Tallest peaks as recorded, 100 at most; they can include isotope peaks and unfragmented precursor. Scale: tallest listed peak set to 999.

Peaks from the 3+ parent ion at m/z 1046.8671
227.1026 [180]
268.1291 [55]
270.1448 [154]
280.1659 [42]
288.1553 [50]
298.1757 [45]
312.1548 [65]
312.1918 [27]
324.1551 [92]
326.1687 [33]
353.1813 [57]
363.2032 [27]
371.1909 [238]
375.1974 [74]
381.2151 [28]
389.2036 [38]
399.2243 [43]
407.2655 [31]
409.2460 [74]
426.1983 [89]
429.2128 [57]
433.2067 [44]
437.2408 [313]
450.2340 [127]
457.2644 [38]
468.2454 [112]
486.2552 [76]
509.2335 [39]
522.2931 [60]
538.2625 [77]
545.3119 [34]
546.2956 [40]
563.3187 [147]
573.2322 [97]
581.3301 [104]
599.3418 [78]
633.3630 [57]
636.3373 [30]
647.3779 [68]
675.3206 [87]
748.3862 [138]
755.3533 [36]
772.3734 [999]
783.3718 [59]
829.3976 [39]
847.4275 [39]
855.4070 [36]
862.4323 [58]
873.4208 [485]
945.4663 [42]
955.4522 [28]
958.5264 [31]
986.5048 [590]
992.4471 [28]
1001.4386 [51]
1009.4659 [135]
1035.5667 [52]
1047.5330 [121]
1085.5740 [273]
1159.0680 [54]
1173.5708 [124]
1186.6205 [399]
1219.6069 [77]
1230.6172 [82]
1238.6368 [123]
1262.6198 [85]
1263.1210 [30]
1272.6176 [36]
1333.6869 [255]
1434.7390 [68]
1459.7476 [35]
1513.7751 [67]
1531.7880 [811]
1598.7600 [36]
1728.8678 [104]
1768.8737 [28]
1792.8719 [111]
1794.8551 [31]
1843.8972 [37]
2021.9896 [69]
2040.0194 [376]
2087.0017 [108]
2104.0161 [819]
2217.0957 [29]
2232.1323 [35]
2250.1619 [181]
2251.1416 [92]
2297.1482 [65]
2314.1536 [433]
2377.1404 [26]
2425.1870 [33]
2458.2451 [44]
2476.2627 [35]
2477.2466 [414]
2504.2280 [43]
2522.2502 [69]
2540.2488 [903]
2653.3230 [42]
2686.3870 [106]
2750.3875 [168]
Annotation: 772.37 -> y6; 2540.25 -> y22; 2104.02 -> y18; 1531.79 -> y13; 986.50 -> y8; 873.42 -> y7; 2314.15 -> y20; 1186.62 -> y10; 2040.02 -> y18-64; 437.24 -> internal-PIPE; 1085.57 -> y9; 1333.69 -> y11; 371.19 -> b4-18; 2250.16 -> y20-64; 227.10 -> internal-PE; 2750.39 -> y24; 270.14 -> b3-18; 468.25 -> b5-18; 1792.87 -> y15; 2087.00 -> y18-17; 2686.39 -> y24-64; 1728.87 -> y15-64; 581.33 -> b6-18; 573.23 -> internal-PVDNM[Oxidation]; 324.16 -> internal-PEP; 426.20 -> internal-PVDN; 675.32 -> y5; 599.34 -> b6; 538.26 -> y4; 486.26 -> b5; 375.20 -> y3; 409.25 -> internal-TPIP; 2522.25 -> y22-18; 1434.74 -> y12; 647.38 -> internal-PIPEPL; 1513.78 -> y13-18; 312.15 -> internal-PVD; 522.29 -> internal-PLPVD; 633.36 -> internal-PEPLPV; 1035.57 -> b10; 288.16 -> b3; 399.22 -> internal-LSTP; 2653.32 -> y23; 546.30 -> internal-PTFTV; 389.20 -> b4; 1843.90 -> y16-64; 855.41 -> y7-18; 755.35 -> y6-17; 2476.26 -> y22-64; 2425.19 -> y21-18; 407.27 -> internal-PLPV; 636.34 -> internal-PLPVDN; 2217.10 -> y19; 312.19 -> internal-TPI
Rank 1: SLSTPIPEPLPVDNM[Oxidation]PTFTVLTPHYAER
Est. probability: 99%
Mods: oxidation on M15
Precursor mass error: +1.6 ppm
Intensity explained: 76%
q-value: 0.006
Precursor neutral mass: 3137.579 Da

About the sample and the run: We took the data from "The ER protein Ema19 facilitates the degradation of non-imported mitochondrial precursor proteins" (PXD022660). Species in the dataset: Chlamydomonas reinhardtii and Saccharomyces cerevisiae. Recorded for this sample: material: cell lysate; medium: full medium with 2% glucose; extract: GFP-Trap co-immunoprecipitation, on-bead tryptic digest. Digestion of the proteins employed trypsin. The data come from Q Exactive HF. Fragment m/z values are singly charged equivalents where a charge could be assigned, and as recorded otherwise.